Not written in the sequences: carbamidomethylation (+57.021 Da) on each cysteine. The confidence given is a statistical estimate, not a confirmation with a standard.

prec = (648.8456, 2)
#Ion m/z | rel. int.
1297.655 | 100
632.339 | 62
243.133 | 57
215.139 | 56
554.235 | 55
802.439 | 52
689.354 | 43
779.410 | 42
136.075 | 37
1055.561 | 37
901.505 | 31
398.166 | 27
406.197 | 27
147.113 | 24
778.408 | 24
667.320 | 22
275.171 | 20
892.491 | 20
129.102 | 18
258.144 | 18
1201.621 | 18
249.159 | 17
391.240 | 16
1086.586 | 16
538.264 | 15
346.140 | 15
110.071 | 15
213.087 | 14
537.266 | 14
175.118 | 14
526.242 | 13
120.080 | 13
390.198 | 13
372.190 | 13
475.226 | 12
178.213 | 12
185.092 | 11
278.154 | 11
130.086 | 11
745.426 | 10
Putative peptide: LEYLLQFDQK (99%)
Molecular formula: C61H93N13O18
Precursor mass error: +0.4 ppm
Cleavages seen: 7 of 9
Measured neutral mass: 1295.677 Da
Order not shown by the fragments: L1-E2, L5-Q6
Identified fragments:
120.080 imm(F)
129.102 y1-H2O
130.086 y1-NH3
136.075 imm(Y)
147.113 y1
215.139 a2
243.133 b2
258.144 y2-NH3
275.171 y2
372.190 y3-H2O
390.198 y3
406.197 b3
537.266 y4
778.408 y6

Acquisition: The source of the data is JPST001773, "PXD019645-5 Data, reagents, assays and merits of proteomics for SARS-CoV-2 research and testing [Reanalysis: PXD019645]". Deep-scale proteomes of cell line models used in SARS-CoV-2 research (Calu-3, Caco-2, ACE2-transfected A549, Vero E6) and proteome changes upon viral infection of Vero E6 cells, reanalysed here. Proteolysis: trypsin. Recorded on Orbitrap Fusion Lumos.